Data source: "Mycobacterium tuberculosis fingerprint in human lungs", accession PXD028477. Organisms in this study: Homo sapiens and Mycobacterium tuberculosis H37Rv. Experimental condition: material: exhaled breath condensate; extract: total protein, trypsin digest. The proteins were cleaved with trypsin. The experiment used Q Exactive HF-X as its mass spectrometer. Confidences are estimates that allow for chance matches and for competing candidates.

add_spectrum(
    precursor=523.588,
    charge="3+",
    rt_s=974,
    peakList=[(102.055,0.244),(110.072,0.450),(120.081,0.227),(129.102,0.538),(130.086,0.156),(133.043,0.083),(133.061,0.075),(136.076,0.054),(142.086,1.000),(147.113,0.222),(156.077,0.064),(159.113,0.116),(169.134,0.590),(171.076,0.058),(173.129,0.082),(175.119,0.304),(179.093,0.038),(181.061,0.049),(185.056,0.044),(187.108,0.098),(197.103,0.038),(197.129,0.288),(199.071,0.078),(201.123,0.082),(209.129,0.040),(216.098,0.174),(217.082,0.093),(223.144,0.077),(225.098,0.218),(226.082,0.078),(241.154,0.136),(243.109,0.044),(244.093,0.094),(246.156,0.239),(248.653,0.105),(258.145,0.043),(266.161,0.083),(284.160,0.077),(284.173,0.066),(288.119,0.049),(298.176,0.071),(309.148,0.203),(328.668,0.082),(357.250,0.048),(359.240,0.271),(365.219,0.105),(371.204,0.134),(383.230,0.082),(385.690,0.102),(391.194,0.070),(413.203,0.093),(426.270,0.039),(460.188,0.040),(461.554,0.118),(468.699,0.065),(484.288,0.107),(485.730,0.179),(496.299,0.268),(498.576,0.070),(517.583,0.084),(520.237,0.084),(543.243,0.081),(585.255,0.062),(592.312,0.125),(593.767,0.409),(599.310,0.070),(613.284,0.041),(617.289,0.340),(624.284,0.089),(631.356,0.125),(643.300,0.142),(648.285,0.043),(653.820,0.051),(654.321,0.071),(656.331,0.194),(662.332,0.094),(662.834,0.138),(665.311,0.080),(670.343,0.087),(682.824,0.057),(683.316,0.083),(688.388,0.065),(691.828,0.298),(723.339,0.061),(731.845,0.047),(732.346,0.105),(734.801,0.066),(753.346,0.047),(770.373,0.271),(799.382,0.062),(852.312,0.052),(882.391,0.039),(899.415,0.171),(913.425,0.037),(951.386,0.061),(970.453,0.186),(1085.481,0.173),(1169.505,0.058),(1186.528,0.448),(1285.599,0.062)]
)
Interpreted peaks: 175.119 is y1+ | 246.156 is y2+ | 359.240 is y3+ | 496.299 is y4+ | 248.653 is y4++ | 656.331 is y5+ | 328.668 is y5++ | 770.373 is y6+ | 385.690 is y6++ | 899.415 is y7+ | 970.453 is y8+ | 485.730 is y8++ | 1085.481 is y9+ | 543.243 is y9++ | 1186.528 is y10+ | 593.767 is y10++ | 1285.599 is y11+ | 643.300 is y11++ | 691.828 is y12++ | 461.554 is y12+++ | 284.160 is b2+ | 383.230 is b3+ | 670.343 is b6+ | 799.382 is b7+ | 913.425 is b8+ | 753.346 is y6-NH3+ | 882.391 is y7-NH3+ | 1169.505 is y10-NH3+ | 585.255 is y10-NH3++ | 682.824 is y12-H2O++ | 683.316 is y12-NH3++ | 365.219 is b3-H2O+ | 391.194 is b7-H2O++ | 159.113 is a1+ | 517.583 is precursor-H2O+++ | 169.134 is PV-CO internal | 173.129 is VT-CO internal | 197.129 is PV internal | 199.071 is TD-H2O internal | 201.123 is VT internal | 216.098 is EN-CO internal | 217.082 is TD internal | 226.082 is EN-H2O internal | 244.093 is EN internal | 288.119 is TDA internal | 298.176 is PVT internal | 413.203 is PVTD internal | 613.284 is PVTDAE internal | 102.055 is Imm-E | 110.072 is Imm-H | 133.043 is Imm-C(cam)
Likeliest peptide: K[Carboxymethyl]PVTDAENC[Carbamidomethyl]HLAR
Reliability: 0.75
Neutral mass: 1567.742 Da